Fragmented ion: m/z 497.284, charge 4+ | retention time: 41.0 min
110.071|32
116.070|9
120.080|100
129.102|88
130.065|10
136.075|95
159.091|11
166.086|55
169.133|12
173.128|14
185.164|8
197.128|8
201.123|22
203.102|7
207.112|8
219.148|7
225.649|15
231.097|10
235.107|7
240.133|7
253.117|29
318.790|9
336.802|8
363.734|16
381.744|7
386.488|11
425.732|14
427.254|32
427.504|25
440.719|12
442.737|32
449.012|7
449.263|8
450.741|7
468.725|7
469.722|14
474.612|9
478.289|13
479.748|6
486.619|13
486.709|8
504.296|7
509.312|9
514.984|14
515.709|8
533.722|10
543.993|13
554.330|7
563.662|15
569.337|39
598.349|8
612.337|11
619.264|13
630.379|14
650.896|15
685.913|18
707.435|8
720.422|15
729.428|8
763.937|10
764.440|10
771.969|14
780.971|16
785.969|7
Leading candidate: IRAHFKRLYGKSLYSF
Assignment confidence: 90%
Modified residues: none | Share of listed intensity explained: 36% | Bonds covered: 6 of 15 | Protein match: Annexin A4 (ANXA4, P09525) | Residues: 283-298 | Precursor neutral mass: 1985.107 Da | Residues the ladder does not order: I1-H4, F5-K11
Ions assigned:
* 110.071 = immonium H
* 120.080 = immonium F
* 136.075 = immonium Y
* 166.086 = y1
* 235.107 = y2-H2O
* 253.117 = y2
* 478.289 = b4
* 486.619 = b12+++
* 685.913 = b11++
* 720.422 = b12-H2O++
* 729.428 = b12++
* 785.969 = b13++

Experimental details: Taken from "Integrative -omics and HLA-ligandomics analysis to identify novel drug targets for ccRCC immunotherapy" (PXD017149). Sampled organism(s): Homo sapiens. Digestion enzyme: none used. Measured on LTQ Orbitrap (HCD).